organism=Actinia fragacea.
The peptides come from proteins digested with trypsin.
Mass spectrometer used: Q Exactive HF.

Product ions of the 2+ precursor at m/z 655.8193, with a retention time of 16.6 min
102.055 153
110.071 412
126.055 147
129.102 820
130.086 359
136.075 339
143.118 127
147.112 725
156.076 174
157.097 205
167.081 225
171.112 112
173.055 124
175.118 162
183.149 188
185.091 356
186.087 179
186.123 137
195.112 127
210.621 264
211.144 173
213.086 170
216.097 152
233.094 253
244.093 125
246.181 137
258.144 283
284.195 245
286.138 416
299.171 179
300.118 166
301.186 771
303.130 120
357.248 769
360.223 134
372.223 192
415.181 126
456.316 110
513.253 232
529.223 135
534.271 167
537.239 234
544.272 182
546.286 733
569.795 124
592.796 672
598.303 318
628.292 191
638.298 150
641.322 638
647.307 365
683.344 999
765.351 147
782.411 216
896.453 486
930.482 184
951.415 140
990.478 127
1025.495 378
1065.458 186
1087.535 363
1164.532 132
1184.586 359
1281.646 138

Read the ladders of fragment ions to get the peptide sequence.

For precursor m/z 655.8193 and charge 2+: neutral mass 1309.624 Da.

Starting from water plus a proton (19.018), the y series reads from the C-terminus:
y1 147.112: +128.094 = K
y2 246.181: +99.069 = V
y3 360.223: +114.042 = N
y? 546.286: +186.063 = perhaps W, or A + D, or E + G (order unknown)
y? 683.344: +137.058 = H
y? 782.411: +99.067 = V
y? 896.453: +114.042 = N
y? 1025.495: +129.042 = E
The last y ion falls 285.14 short of MH+, which corresponds to perhaps E + R, or V + W (order unknown)

b series, read from the N-terminus, starting from a proton (1.007):
b2 173.055: +172.048 = perhaps D + G (order unknown)
b3 286.138: +113.083 = L/I
b4 415.181: +129.043 = E
b5 529.223: +114.042 = N
b6 628.292: +99.069 = V
b7 765.351: +137.059 = H
b? 951.415: +186.064 = perhaps W, or A + D, or E + G (order unknown)
b? 1065.458: +114.043 = N
b? 1164.532: +99.074 = V
MH+ less water exceeds the last b ion by 128.09, corresponding to K

From these steps alone: [172.048]LENVH[186.064]NVK. I and L are not distinguished.

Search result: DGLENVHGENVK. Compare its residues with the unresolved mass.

172.048 = DG (calculated 172.048)
186.064 = GE (calculated 186.064)
Its calculated mass is 1309.626 Da, and the precursor gives 1309.624.

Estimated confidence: 99%
Ions assigned:
E immonium	102.055
H immonium	110.071
y1-H2O	129.102
y1-NH3	130.086
int(GL-CO)	143.118
y1	147.112
int(GL)	171.112
b2	173.055
int(EN-CO)	216.097
int(EN)	244.093
y2	246.181
a3	258.144
b3	286.138
y3	360.223
b4	415.181
y9++	513.253
b5	529.223
y5	546.286
y10++	569.795
y11++	598.303
b6	628.292
precursor-NH3++	647.307
y6	683.344
b7	765.351
y7	782.411
y8	896.453
b9	951.415
y9	1025.495
b10	1065.458
b11	1164.532